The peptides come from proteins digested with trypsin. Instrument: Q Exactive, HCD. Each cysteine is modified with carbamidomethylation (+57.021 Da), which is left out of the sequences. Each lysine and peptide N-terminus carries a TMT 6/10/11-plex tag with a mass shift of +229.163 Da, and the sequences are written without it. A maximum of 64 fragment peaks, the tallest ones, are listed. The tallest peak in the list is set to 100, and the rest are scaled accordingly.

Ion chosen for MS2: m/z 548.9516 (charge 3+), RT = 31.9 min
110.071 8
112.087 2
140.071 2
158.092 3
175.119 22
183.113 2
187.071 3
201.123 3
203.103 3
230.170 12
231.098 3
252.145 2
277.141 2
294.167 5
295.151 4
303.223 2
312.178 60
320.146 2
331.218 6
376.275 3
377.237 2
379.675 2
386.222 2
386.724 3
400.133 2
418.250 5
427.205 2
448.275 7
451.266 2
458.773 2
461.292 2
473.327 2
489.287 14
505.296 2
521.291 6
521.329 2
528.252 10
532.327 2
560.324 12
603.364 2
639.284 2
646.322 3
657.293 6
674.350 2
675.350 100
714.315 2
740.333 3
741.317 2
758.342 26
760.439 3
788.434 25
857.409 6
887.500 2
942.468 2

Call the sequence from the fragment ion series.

A neutral mass of 1643.833 Da follows from the precursor at m/z 548.9516 with charge 3+.

For the y series, read from the C-terminus and start from water plus a proton (19.018):
y1 175.119: +156.101 = R
y2 312.178: +137.059 = H
y3 427.205: +115.027 = D
y4 528.252: +101.047 = T
y5 657.293: +129.041 = E
y6 758.342: +101.049 = T
y7 857.409: +99.067 = V
From the last y ion to the whole peptide (MH+): 787.43 = an unassigned stretch

Here is the b series, read from the N-terminus and starting from a proton (1.007):
b1 331.218: +330.211 = T with the terminal +229.16
b2 418.250: +87.032 = S
b3 489.287: +71.037 = A
b4 560.324: +71.037 = A
b5 675.350: +115.026 = D
b6 788.434: +113.084 = L/I
b7 887.500: +99.066 = V

Match = TSAADLVTETDHR, mass (calc.) = 1643.832 Da. The mass differences alone cannot distinguish L from I.

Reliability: almost certain
Assignments: 175.119 = y1 +R, 312.178 = y2 +H, 427.205 = y3 +D, 528.252 = y4 +T, 657.293 = y5 +E, 758.342 = y6 +T, 379.675 = y6 2+, 857.409 = y7 +V, 331.218 = b1 +T, 418.250 = b2 +S, 489.287 = b3 +A, 560.324 = b4 +A, 675.350 = b5 +D, 788.434 = b6 +L, 887.500 = b7 +V, 158.092 = y1-NH3, 294.167 = y2-H2O, 295.151 = y2-NH3, 639.284 = y5-H2O, 320.146 = y5-H2O 2+, 740.333 = y6-H2O, 741.317 = y6-NH3, 303.223 = a1, 461.292 = a3, 532.327 = a4, 760.439 = a6, 183.113 = VT-H2O internal, 187.071 = AD internal, 201.123 = VT internal, 203.103 = TE-CO internal, 231.098 = TE internal, 110.071 = Imm-H, 112.087 = Imm-R-NH3, 230.170 = cleaved tag